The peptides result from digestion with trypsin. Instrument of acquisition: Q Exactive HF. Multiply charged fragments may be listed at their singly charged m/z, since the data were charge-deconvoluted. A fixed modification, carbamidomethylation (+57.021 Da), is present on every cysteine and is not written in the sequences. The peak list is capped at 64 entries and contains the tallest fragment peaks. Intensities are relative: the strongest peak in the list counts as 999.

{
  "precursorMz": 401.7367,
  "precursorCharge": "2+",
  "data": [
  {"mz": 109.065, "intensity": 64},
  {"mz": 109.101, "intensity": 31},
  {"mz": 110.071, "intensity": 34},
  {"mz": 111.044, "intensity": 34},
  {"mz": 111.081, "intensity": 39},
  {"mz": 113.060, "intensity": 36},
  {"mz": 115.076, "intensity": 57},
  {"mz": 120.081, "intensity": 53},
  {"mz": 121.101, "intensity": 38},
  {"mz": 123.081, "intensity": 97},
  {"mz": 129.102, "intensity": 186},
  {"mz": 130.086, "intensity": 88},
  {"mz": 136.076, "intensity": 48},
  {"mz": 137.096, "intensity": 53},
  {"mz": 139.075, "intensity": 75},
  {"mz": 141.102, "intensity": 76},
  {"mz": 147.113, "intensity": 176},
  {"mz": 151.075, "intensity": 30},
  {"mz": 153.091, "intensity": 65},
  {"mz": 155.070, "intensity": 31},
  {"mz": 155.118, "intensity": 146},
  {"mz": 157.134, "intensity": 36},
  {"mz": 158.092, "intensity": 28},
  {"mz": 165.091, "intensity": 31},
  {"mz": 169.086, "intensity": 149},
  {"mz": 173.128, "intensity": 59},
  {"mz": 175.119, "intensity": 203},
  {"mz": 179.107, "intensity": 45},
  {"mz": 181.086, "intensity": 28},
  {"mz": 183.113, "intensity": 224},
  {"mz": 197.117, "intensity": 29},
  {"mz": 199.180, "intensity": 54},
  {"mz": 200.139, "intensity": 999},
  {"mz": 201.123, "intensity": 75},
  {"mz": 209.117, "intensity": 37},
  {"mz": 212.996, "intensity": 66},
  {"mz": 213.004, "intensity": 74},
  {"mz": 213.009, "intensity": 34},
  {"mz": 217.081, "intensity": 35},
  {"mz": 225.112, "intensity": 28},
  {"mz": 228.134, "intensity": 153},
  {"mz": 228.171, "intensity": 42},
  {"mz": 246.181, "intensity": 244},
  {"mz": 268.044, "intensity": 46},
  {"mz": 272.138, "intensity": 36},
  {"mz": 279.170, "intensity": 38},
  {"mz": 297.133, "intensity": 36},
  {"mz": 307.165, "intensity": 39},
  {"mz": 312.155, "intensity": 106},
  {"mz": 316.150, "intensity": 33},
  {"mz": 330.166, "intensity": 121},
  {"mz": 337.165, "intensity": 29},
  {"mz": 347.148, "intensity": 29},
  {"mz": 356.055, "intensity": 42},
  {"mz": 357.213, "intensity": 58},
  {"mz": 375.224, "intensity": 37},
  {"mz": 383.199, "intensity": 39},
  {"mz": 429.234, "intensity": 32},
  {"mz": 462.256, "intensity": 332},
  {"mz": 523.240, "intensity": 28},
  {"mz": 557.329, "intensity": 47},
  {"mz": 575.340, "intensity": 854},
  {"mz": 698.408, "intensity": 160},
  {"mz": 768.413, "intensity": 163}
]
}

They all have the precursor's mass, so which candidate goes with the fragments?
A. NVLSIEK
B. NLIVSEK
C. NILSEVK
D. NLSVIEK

Answer: C
The counts of b and y ions that match are 1 for A, 4 for B, 6 for C and 3 for D.

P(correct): 0.98
Assigned peaks: 129.10: y1-H2O, 130.09: y1-NH3, 147.11: y1, 173.13: internal LS-CO, 183.11: internal LS-H2O, 200.14: a2, 201.12: internal LS, 217.08: internal SE, 228.13: b2, 228.17: y2-H2O, 246.18: y2, 279.17: y5-H2O++, 312.16: internal LSE-H2O, 316.15: internal SEV, 330.17: internal LSE, 357.21: y3-H2O, 375.22: y3, 429.23: internal LSEV, 462.26: y4, 557.33: y5-H2O, 575.34: y5